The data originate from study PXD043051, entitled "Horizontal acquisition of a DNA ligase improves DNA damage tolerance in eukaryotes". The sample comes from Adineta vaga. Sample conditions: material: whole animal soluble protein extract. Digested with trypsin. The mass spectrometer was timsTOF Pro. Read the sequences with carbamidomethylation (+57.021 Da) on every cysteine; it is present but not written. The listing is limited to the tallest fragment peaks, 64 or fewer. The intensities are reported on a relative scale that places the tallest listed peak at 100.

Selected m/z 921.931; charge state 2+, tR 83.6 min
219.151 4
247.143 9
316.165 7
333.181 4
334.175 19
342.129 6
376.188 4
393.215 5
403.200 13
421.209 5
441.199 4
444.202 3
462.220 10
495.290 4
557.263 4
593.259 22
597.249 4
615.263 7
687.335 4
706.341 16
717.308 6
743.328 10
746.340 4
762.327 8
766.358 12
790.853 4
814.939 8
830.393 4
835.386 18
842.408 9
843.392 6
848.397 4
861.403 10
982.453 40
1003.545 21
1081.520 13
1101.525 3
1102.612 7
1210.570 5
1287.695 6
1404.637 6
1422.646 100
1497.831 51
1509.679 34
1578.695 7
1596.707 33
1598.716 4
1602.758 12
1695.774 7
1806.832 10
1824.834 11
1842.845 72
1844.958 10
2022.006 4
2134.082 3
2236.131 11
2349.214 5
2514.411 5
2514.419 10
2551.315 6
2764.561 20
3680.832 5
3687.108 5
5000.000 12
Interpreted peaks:
m/z 333.181: y3
m/z 462.220: y4
m/z 593.259: y5
m/z 706.341: y6
m/z 835.386: y7
m/z 982.453: y8
m/z 1081.520: y9
m/z 1210.570: y10
m/z 1422.646: y12
m/z 1509.679: y13
m/z 1596.707: y14
m/z 1695.774: y15
m/z 848.397: y15²⁺
m/z 247.143: b2
m/z 334.175: b3
m/z 421.209: b4
m/z 762.327: b7
m/z 861.403: b8
m/z 444.202: y4-H2O
m/z 1404.637: y12-H2O
m/z 746.340: y13-H2O²⁺
m/z 1578.695: y14-H2O
m/z 316.165: b3-H2O
m/z 403.200: b4-H2O
m/z 843.392: b8-H2O
m/z 219.151: a2
m/z 393.215: a4
m/z 1842.845: precursor
m/z 342.129: internal PDE
m/z 376.188: internal EVF
m/z 441.199: internal PDEV
m/z 717.308: internal PDEVFE
Leading candidate: FVSSPDEVFEIMEEGK
Probability: 0.99
Modifications: none
Calculated monoisotopic mass: 1841.8393 Da
Matched intensity: 63%
Backbone bonds with an ion: 12 of 15
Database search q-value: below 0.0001
Precursor neutral mass: 1841.847 Da